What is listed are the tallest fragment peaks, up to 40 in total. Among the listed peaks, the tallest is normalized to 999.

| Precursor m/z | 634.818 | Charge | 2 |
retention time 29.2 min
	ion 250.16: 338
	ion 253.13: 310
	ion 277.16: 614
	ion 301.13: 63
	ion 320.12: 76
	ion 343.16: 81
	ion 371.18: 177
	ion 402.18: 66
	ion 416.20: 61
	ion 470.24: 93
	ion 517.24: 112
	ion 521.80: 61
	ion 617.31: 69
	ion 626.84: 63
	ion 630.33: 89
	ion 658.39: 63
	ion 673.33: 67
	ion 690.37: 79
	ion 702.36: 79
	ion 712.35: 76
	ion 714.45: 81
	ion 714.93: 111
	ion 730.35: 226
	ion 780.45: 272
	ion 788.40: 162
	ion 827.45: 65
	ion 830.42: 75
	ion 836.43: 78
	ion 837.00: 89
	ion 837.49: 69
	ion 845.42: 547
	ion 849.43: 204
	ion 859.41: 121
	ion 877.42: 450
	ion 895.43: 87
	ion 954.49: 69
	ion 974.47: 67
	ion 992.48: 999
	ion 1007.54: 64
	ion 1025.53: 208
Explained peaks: y(2) +HP 253.13; y(3) +Y 416.20; y(4) +T 517.24; y(5) +L 630.33; y(7) +GT 788.40; y(8) +G 845.42; y(9) +F 992.48; b(2) +YI 277.16; y(9)-H2O 974.47; int. YH 301.13; int. TYH 402.18
Top hit: YIFGGTLTYHP, 99%
Calculated monoisotopic mass: 1267.6237 Da | Explained intensity: 46% | Precursor neutral mass: 1267.621 Da | Residues whose order the peaks leave open: Y1-I2, G5-T6, H10-P11

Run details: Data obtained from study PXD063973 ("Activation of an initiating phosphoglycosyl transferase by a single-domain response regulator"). The sample comes from Myxococcus xanthus DK 1622. The sample was digested using trypsin. Note that the data were acquired on Orbitrap Exploris 480 with HCD fragmentation.